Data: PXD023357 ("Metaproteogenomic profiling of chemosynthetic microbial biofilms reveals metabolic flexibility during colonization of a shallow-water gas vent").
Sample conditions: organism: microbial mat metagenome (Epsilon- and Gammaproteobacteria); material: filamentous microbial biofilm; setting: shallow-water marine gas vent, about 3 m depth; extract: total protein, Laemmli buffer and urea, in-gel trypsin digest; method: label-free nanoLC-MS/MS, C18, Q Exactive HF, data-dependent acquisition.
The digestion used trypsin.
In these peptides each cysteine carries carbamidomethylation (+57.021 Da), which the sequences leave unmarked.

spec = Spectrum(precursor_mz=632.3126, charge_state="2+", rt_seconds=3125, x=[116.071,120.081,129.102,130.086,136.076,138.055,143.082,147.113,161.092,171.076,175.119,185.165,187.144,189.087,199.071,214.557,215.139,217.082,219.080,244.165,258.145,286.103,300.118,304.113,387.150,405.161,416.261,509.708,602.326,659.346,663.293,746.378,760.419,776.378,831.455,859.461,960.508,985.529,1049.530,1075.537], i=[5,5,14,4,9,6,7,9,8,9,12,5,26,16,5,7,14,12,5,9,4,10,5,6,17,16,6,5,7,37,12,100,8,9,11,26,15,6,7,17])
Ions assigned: 175.119 y1, 416.261 y3, 602.326 y5, 659.346 y6, 746.378 y7, 859.461 y8, 960.508 y9, 1075.537 y10, 189.087 b2, 304.113 b3, 405.161 b4, 171.076 b2-H2O, 286.103 b3-H2O, 387.150 b4-H2O, 161.092 a2, 187.144 TL-CO internal, 199.071 TD-H2O internal, 215.139 TL internal, 217.082 TD internal, 258.145 LSG internal
Suggested sequence: STDTLSGGELQR [0.99]
Modified residues: none; Chemical formula: C50H86N16O22; Error: +0.3 ppm; Cleavages seen: 8 of 11; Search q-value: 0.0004; Neutral mass: 1262.611 Da